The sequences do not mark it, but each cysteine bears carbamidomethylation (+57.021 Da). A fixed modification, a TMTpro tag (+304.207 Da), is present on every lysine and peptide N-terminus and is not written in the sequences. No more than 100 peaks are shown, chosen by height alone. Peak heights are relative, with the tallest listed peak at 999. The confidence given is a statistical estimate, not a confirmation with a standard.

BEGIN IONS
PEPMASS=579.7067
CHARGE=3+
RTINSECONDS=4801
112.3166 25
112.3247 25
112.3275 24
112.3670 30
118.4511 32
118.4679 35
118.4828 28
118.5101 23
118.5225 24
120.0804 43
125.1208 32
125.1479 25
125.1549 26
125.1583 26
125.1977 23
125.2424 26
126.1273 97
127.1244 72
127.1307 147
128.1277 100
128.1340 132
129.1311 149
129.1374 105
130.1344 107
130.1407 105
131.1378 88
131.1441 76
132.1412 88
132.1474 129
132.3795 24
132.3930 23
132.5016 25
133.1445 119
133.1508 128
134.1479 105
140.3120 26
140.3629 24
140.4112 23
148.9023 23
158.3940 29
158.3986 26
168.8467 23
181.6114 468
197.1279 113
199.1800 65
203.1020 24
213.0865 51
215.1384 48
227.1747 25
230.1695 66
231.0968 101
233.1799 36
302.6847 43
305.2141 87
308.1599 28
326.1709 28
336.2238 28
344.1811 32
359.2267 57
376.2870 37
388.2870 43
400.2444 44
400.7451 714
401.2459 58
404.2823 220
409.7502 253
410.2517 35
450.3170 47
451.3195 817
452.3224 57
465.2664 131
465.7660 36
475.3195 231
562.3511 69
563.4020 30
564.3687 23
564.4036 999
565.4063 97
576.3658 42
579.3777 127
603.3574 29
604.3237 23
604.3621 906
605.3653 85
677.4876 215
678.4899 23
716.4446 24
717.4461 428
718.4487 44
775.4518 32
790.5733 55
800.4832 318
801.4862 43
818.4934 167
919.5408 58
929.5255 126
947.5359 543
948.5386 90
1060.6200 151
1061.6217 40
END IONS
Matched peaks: y1 at 451.3195, y2 at 564.4036, y3 at 677.4876, y4 at 790.5733, b1 at 404.2823, b2 at 475.3195, b3 at 604.3621, b4 at 717.4461, b5 at 818.4934, b6 at 947.5359, b7 at 1060.6200, b5-H2O at 800.4832, b6-H2O at 929.5255, a1 at 376.2870, a3 at 576.3658, a6 at 919.5408, internal-IT-H2O at 197.1279, internal-LI-CO at 199.1800, internal-TE-CO at 203.1020, internal-TE-H2O at 213.0865, internal-IT at 215.1384, internal-LI at 227.1747, internal-TE at 231.0968, internal-EIT-H2O at 326.1709, internal-EIT at 344.1811, intact tag at 305.2141, tag reporter at 126.1273, tag reporter at 127.1244, tag reporter at 127.1307, tag reporter at 128.1277, tag reporter at 128.1340, tag reporter at 129.1311, tag reporter at 129.1374, tag reporter at 130.1344, tag reporter at 130.1407, tag reporter at 131.1378, tag reporter at 131.1441, tag reporter at 132.1412, tag reporter at 132.1474, tag reporter at 133.1445, tag reporter at 133.1508, tag reporter at 134.1479, y1 iso1 at 452.3224, y2 iso1 at 565.4063, b3 iso1 at 605.3653, y3 iso1 at 678.4899, b4 iso1 at 718.4487, b5-H2O iso1 at 801.4862, b6 iso1 at 948.5386, b7 iso1 at 1061.6217
Hits:
1. VAEITELILK: 0.99
Monoisotopic mass: 1736.0945 Da
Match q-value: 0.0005
Protein: Exosome complex component RRP45 (EXOSC9, Q06265)
Residues: 258-267
Protein's organism: Homo sapiens
Order not fixed by the main ion series: none

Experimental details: Origin (species): Homo sapiens. Sample conditions: material: Merkel cell carcinoma cells. For digestion, trypsin was used. Setup: Orbitrap Eclipse, HCD.